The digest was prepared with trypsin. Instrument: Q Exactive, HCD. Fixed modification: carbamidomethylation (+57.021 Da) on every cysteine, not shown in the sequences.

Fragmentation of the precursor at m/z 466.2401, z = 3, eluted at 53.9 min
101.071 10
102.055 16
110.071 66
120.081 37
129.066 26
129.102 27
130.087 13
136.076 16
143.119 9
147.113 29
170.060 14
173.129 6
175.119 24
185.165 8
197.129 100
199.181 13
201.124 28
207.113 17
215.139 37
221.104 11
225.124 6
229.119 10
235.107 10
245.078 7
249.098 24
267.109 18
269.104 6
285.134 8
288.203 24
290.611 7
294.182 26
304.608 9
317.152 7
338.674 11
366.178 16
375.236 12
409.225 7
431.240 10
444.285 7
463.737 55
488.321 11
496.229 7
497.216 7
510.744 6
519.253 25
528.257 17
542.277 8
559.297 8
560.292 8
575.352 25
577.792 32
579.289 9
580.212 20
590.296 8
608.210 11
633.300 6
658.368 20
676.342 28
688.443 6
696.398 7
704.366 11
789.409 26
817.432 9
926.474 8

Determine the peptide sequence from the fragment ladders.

Precursor (3+) at m/z 466.2401: neutral mass 1395.698 Da.

y-ion ladder, read starting at the C-terminus, from H2O plus a proton (19.018):
y1 147.113: +128.095 = K
y2 294.182: +147.069 = F
y3 431.240: +137.058 = H
y4 559.297: +128.057 = Q
y5 658.368: +99.071 = V
y6 789.409: +131.041 = M
y7 926.474: +137.065 = H
From the last y ion up to MH+: 470.23 = a stretch that the mass alone does not identify

Sequence with mass gaps: [gap 470.23]HMVQHFK.

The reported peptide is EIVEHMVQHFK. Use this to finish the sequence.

- EIVE: calculated 470.238, observed 470.23
The whole peptide comes to 1395.697 Da, against 1395.698 measured.

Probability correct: 99%
Assignments: 101.071 is imm. Q | 102.055 is a1+ | 110.071 is imm. H | 120.081 is imm. F | 129.102 is y1-H2O+ | 130.087 is y1-NH3+ | 147.113 is y1+ | 201.124 is VE-CO internal | 215.139 is a2+ | 225.124 is b2-H2O+ | 229.119 is VE internal | 249.098 is EH-H2O internal | 267.109 is EH internal | 285.134 is HF internal | 294.182 is y2+ | 366.178 is VEH internal | 431.240 is y3+ | 463.737 is y7++ | 497.216 is VEHM internal | 519.253 is y8-H2O++ | 528.257 is y8++ | 542.277 is y4-NH3+ | 559.297 is y4+ | 577.792 is y9++ | 590.296 is b5-H2O+ | 658.368 is y5+ | 789.409 is y6+ | 926.474 is y7+